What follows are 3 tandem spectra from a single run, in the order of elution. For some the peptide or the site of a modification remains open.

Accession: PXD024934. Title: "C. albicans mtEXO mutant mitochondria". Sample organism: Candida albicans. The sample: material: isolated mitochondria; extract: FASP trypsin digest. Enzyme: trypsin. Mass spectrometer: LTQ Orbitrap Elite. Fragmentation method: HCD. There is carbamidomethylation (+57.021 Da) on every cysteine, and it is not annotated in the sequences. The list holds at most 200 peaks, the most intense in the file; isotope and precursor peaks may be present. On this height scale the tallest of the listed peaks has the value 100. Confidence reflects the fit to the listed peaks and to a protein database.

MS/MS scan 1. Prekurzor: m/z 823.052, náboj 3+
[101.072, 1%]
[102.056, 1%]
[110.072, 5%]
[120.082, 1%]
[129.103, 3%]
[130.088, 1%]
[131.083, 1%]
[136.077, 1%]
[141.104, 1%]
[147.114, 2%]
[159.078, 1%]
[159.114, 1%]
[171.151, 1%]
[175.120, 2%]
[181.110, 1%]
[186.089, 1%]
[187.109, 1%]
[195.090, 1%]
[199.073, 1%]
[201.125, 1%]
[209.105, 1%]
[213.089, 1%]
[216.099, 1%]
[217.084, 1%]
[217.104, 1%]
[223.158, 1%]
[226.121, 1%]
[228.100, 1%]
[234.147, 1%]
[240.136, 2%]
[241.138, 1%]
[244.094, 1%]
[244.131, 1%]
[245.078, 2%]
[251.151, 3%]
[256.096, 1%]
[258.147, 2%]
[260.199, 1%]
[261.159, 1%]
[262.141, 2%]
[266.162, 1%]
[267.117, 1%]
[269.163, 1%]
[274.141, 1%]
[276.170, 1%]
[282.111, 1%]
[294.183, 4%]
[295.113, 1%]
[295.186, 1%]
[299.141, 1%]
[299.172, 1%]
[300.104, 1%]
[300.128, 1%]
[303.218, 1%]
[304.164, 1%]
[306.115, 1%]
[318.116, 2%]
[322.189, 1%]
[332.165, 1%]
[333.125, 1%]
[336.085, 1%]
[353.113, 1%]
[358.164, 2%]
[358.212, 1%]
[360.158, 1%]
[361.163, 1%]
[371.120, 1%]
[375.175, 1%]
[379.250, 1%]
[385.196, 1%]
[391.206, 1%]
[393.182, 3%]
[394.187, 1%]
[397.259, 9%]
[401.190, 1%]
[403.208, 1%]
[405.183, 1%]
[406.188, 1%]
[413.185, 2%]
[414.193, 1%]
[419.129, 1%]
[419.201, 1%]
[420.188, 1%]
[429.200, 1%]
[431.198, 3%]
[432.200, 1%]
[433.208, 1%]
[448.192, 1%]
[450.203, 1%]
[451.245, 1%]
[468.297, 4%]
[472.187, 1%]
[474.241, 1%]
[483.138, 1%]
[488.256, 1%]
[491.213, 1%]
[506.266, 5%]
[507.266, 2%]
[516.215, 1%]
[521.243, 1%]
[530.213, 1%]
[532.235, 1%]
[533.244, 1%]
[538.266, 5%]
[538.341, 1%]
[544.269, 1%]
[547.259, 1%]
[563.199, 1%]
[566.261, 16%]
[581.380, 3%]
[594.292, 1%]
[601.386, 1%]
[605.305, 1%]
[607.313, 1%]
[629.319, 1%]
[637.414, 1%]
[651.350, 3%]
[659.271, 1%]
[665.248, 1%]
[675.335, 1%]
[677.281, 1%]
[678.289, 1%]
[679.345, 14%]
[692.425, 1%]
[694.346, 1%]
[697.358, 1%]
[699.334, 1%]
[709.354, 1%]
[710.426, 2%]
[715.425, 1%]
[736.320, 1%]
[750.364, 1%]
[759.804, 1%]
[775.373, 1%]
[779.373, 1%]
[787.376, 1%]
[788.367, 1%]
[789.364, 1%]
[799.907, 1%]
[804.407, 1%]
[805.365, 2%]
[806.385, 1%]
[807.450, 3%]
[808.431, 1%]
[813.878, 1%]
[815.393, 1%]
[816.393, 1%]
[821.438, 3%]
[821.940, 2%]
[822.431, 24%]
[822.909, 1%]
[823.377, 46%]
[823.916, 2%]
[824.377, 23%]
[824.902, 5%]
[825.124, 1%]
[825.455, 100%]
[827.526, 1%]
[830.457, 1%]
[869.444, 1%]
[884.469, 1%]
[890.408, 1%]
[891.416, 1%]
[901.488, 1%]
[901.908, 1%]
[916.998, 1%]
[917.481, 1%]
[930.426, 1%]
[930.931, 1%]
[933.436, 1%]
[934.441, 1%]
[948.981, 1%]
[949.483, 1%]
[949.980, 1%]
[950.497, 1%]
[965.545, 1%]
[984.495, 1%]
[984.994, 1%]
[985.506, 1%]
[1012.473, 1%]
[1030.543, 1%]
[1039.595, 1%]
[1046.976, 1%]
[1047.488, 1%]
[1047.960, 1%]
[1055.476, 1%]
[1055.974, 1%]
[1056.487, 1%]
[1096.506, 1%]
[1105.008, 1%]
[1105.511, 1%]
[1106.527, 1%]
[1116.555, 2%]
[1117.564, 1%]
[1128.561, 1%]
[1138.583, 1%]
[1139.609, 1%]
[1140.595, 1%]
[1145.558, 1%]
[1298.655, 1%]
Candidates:
- ASVVSYGHNYENDEADNGQIRK selected as M+1 - 0.45
Peak labels: immonium Q 101.072; immonium E 102.056; immonium H 110.072; y(1)-H2O 129.103; y(1)-NH3 130.088; a(2) 131.083; immonium Y 136.077; y(1) 147.114; b(2) 159.078; b(3)-H2O 240.136; b(3)-H2O+i 241.138; b(3) 258.147; y(2) 303.218; y(6)²⁺ 358.212; y(8)²⁺ 451.245; y(5) 601.386; b(6) 607.313; y(6) 715.425; y(7) 830.457; y(8)-NH3 884.469; y(8) 901.488; y(15)²⁺ 901.908; y(16)²⁺ 930.426; y(16)²⁺+i 930.931; y(9) 1030.543; y(18)²⁺ 1055.476; y(18)²⁺+i 1055.974; y(19)-NH3²⁺ 1096.506; y(19)²⁺ 1105.008; y(19)²⁺+i 1105.511; y(10) 1145.558

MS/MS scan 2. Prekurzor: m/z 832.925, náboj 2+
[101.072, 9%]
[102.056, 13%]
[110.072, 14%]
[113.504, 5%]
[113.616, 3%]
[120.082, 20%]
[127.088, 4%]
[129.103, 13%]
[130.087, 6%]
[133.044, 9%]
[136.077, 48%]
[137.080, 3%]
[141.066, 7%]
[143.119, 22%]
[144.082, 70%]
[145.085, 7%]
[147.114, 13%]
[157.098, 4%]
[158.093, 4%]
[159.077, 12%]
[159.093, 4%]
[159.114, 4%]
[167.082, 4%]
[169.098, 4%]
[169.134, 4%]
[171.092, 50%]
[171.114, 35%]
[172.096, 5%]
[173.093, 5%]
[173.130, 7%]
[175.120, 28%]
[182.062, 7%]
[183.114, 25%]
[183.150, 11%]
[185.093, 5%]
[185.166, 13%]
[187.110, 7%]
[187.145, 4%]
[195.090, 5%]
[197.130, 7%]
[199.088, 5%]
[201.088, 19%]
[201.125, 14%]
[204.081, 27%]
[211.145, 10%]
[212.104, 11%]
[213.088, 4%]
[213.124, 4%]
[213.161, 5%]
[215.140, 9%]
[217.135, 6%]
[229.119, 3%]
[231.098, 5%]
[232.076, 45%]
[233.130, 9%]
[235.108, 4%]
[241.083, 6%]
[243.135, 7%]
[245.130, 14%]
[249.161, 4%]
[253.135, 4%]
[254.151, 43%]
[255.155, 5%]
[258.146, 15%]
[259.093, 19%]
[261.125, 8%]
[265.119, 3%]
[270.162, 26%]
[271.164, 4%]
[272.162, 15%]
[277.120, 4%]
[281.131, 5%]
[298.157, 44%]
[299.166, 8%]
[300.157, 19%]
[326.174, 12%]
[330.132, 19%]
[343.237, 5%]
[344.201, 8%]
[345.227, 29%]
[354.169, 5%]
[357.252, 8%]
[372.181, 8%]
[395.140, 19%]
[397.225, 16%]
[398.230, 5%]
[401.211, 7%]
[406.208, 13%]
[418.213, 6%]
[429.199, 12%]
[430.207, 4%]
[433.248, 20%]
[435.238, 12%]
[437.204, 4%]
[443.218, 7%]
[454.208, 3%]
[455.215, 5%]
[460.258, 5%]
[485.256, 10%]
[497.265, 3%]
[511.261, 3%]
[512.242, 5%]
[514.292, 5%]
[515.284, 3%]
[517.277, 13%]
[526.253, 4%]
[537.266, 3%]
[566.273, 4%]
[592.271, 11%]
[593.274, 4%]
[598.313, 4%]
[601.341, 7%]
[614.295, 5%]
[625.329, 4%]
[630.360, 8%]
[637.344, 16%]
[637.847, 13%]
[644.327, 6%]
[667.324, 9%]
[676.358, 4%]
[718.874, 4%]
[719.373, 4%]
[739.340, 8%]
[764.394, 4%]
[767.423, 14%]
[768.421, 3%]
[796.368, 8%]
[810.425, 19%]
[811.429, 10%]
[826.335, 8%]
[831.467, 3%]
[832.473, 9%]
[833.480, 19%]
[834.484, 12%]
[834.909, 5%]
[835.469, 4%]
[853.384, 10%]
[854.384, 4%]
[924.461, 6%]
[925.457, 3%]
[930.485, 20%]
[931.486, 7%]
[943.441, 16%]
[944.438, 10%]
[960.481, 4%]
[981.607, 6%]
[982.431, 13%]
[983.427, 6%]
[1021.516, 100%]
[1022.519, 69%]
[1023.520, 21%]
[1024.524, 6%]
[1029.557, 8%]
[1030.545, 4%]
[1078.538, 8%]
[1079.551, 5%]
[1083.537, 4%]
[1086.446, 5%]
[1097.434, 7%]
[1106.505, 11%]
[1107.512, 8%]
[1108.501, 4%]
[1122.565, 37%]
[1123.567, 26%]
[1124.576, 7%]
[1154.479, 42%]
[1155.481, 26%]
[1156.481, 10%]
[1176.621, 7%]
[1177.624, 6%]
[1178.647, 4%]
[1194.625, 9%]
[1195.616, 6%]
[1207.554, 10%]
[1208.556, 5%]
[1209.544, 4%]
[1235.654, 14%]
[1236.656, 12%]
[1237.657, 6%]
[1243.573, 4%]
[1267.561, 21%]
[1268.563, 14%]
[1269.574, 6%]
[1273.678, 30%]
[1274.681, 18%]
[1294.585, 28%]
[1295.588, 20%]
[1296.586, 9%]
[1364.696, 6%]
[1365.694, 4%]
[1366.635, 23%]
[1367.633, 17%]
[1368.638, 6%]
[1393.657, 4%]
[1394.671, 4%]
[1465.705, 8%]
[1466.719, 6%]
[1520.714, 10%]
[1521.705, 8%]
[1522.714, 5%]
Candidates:
- VAEELTPNPVEYFR selected as M+1 - 0.99
Elemental formula: C76H114N18O24
Calculated mass: 1662.8253 Da
Intensity explained: 28%
Cleavages seen: 10 of 13
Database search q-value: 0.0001
Peak labels: immonium E 102.056; immonium F 120.082; immonium Y 136.077; immonium Y+i 137.080; a(2) 143.119; y(1)-NH3 158.093; b(2) 171.114; y(1) 175.120; a(3) 272.162; b(3) 300.157; internal PVE 326.174; internal AEE 330.132; internal EEL-H2O 354.169; internal EEL 372.181; b(4) 429.199; b(4)+i 430.207; internal AEEL 443.218; y(3) 485.256; y(8)²⁺ 511.261; y(4) 614.295; b(6)-H2O 625.329; y(6) 810.425; y(6)+i 811.429; y(7) 924.461; y(7)+i 925.457; y(8) 1021.516; y(8)+i 1022.519; y(8)+2i 1023.520; y(8)+3i 1024.524; y(9) 1122.565; y(9)+i 1123.567; y(9)+2i 1124.576; y(10) 1235.654; y(10)+i 1236.656; y(10)+2i 1237.657; y(11) 1364.696; y(11)+i 1365.694

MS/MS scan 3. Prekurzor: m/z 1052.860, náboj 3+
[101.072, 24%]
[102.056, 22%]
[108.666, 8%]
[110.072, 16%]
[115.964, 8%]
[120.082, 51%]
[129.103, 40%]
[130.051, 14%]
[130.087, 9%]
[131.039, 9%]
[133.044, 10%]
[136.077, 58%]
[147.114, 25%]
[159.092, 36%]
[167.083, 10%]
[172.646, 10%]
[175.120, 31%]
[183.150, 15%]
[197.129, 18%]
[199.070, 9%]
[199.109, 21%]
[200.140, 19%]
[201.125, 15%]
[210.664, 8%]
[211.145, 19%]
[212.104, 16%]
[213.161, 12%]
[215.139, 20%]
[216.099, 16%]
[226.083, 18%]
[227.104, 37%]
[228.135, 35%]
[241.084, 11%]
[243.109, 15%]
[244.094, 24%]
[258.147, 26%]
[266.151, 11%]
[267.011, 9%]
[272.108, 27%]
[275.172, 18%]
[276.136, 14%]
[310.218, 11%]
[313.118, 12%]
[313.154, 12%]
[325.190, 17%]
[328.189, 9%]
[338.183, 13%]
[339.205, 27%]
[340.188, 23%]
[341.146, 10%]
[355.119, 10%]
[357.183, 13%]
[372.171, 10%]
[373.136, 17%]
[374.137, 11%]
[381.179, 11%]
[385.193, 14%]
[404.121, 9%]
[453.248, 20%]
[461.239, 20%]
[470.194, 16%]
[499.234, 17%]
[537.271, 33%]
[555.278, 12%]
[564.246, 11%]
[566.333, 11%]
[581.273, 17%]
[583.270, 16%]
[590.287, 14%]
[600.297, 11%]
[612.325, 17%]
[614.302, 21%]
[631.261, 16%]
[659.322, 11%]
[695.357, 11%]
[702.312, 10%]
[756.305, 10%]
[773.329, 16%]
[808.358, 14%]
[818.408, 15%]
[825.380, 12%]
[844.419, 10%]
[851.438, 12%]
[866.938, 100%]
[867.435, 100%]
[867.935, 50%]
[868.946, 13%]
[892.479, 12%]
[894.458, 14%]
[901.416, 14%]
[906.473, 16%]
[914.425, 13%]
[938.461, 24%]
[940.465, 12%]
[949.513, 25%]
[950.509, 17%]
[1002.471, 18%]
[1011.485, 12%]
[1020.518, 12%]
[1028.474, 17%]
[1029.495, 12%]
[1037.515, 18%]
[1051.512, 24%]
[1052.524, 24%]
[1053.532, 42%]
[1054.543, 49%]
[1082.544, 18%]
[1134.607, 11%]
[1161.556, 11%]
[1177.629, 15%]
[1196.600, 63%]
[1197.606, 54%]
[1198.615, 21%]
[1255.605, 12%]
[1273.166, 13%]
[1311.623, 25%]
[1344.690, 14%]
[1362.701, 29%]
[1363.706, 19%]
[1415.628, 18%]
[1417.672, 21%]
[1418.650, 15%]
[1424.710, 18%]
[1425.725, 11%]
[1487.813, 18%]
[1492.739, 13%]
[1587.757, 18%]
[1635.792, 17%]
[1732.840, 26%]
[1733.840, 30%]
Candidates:
- CENNLAAPVIPELPPNLDPSVIADFEYR selected as M+3 - 0.90
Elemental formula: C141H217N35O45S
Calculated mass: 3152.5489 Da
Intensity explained: 38%
Cleavages seen: 12 of 27
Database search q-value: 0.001
Peak labels: immonium E 102.056; immonium F 120.082; a(1) 133.044; immonium Y 136.077; y(1) 175.120; internal PNL 325.190; y(2) 338.183; internal AAPV 339.205; internal IPE 340.188; b(3) 404.121; internal PPNLD 537.271; y(10)-NH3²⁺ 590.287; y(4) 614.302; b(5) 631.261; b(7)-NH3 756.305; b(7) 773.329; y(14)²⁺ 818.408; y(15)²⁺ 866.938; y(15)²⁺+i 867.435; y(15)²⁺+2i 867.935; a(10) 1054.543; b(10) 1082.544; b(11)-H2O 1161.556; y(10) 1196.600; y(10)+i 1197.606; y(10)+2i 1198.615; y(11) 1311.623; y(12) 1424.710; y(12)+i 1425.725; y(14) 1635.792; y(15) 1732.840; y(15)+i 1733.840